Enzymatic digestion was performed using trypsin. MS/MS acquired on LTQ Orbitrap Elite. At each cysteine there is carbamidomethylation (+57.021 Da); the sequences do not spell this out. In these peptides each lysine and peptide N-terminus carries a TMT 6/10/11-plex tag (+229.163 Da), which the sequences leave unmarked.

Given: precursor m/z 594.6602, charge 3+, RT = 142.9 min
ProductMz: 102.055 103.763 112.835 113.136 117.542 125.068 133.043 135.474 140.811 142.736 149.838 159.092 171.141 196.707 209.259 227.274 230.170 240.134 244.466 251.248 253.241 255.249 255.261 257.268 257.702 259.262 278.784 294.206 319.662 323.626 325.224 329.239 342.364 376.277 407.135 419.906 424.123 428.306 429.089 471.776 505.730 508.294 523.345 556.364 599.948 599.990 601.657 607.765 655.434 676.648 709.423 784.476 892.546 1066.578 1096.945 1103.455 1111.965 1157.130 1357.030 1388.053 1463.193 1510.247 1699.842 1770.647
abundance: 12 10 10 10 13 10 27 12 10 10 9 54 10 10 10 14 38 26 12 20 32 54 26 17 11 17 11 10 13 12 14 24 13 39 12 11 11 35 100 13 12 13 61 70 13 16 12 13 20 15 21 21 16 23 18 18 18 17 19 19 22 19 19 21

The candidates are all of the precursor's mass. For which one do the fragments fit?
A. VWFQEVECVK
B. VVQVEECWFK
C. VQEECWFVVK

Answer: B, VVQVEECWFK. Matched b and y fragment ions: 2 for A, 8 for B and 2 for C.

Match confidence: 99%
Annotated peaks:
m/z 376.277: y(1) +K
m/z 523.345: y(2) +F
m/z 709.423: y(3) +W
m/z 329.239: b(1) +V
m/z 428.306: b(2) +V
m/z 556.364: b(3) +Q
m/z 655.434: b(4) +V
m/z 784.476: b(5) +E
m/z 102.055: immonium E
m/z 133.043: immonium C(cam)
m/z 159.092: immonium W
m/z 230.170: whole tag